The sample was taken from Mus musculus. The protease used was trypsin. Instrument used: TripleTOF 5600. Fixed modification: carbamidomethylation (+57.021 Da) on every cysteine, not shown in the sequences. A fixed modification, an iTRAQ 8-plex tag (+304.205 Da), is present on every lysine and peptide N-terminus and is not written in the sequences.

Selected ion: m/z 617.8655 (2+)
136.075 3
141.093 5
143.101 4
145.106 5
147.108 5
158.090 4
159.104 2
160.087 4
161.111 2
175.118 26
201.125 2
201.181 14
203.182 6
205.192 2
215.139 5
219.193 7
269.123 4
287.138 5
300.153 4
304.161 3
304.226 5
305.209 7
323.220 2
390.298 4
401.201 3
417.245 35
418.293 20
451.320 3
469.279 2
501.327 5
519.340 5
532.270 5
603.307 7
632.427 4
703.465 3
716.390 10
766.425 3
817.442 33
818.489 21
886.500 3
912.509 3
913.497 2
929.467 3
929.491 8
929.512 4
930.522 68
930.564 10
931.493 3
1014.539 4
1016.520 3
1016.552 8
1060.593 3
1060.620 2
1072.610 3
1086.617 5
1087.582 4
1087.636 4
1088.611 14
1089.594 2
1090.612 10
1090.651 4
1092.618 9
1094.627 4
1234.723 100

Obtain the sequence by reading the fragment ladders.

For precursor m/z 617.8655 and charge 2+: neutral mass 1233.716 Da.

y series read C-terminus first; origin at water plus a proton (19.018):
y1 175.118: +156.100 = R
y2 304.161: +129.043 = E
y3 417.245: +113.084 = L/I
y4 532.270: +115.025 = D
y5 603.307: +71.037 = A
y6 716.390: +113.083 = L/I
y7 817.442: +101.052 = T
How far from the last y ion to MH+? 417.28 = L/I with the terminal +304.21

Start at 1.007 (a proton) and follow the b series from the N-terminus:
b1 418.293: +417.286 = L/I with the terminal +304.21
b2 519.340: +101.047 = T
b3 632.427: +113.087 = L/I
b4 703.465: +71.038 = A
b5 818.489: +115.024 = D
b7 1060.620: +242.131 = a gap that may be E + L/I (this step gives no order)
MH+ less water exceeds the last b ion by 156.09, corresponding to R

The assignment is LTLADIER, and calculation gives its mass as 1233.724 Da. The masses do not tell L from I, so that choice is not read from the ladders.

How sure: 99%
Assignments: 175.118 y1; 304.161 y2; 417.245 y3; 532.270 y4; 603.307 y5; 716.390 y6; 817.442 y7; 418.293 b1; 519.340 b2; 632.427 b3; 703.465 b4; 818.489 b5; 1060.620 b7; 158.090 y1-NH3; 287.138 y2-NH3; 501.327 b2-H2O; 390.298 a1; 1234.723 parent; 300.153 int(LAD); 401.201 int(TLAD); 305.209 whole tag